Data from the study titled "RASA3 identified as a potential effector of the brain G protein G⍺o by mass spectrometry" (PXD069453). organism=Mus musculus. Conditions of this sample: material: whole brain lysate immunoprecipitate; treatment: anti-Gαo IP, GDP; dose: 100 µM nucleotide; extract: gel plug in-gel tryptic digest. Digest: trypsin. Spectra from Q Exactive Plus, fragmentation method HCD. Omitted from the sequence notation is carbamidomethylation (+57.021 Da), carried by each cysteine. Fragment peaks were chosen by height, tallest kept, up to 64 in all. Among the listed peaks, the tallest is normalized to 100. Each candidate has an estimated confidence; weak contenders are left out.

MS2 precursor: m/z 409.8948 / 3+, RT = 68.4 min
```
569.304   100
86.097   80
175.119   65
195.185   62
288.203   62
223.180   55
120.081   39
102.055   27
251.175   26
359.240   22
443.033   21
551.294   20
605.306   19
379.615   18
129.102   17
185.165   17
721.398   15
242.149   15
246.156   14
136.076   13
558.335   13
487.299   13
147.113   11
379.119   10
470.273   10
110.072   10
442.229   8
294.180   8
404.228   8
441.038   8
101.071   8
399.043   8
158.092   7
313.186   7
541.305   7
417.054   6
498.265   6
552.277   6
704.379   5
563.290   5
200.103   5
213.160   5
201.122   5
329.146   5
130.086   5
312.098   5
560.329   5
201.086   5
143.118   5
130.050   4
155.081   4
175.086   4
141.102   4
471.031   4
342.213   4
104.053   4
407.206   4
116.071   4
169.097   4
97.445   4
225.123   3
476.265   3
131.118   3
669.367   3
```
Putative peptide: IQAEVEAQLAR
Conf.: 99%
Mods: none; Molecular formula: C52H90N16O18; Calculated monoisotopic mass: 1226.6619 Da; Error: +0.5 ppm; Intensity explained: 31%; Cleavages seen: 8 of 10; Source protein: Unconventional myosin-VI (Myo6, Q64331); Residues: 981-991; Taxon: Mus musculus; Neutral mass: 1226.663 Da
Annotation:
| m/z | ion |
|---|---|
| 86.10 | Imm-L/I |
| 101.07 | Imm-Q |
| 102.06 | Imm-E |
| 158.09 | y_1-NH3 |
| 175.12 | y_1 |
| 225.12 | b_2-NH3 |
| 242.15 | b_2 |
| 246.16 | y_2 |
| 313.19 | b_3 |
| 329.15 | int QAE |
| 342.21 | y_3-NH3 |
| 359.24 | y_3 |
| 442.23 | b_4 |
| 470.27 | y_4-NH3 |
| 487.30 | y_4 |
| 558.34 | y_5 |
| 669.37 | y_6-H2O |